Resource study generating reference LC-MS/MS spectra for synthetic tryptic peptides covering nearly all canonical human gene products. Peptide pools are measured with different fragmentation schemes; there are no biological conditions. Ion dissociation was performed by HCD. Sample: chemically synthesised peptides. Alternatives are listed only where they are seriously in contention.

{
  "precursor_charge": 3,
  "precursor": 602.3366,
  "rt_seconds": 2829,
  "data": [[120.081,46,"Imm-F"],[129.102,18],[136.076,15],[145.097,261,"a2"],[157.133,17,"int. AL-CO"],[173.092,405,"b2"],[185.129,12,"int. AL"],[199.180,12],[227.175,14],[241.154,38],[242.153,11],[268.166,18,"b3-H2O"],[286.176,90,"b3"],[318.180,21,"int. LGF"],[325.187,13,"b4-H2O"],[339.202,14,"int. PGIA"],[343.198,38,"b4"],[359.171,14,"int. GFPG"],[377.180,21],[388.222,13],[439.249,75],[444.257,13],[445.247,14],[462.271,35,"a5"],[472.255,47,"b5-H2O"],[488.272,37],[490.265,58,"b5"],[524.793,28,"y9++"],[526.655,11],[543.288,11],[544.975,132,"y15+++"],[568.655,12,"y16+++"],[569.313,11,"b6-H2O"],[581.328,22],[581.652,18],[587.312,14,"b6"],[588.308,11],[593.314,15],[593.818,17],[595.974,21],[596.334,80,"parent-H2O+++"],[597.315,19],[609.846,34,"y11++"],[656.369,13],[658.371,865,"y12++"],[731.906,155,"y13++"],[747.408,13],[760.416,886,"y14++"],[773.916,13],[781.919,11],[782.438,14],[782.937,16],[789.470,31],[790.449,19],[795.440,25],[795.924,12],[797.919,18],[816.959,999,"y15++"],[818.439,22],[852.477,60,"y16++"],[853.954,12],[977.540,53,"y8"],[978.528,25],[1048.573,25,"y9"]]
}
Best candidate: TALGFPGIAPKIEFSTR
Probability: 99%
Modified residues: none
Elemental formula: C84H133N21O23
Mass error: -0.2 ppm
Matched intensity: 87%
Backbone bonds with an ion: 8 of 16
Measured neutral mass: 1803.988 Da
Residues the ladder does not order: G7-I8, P10-R17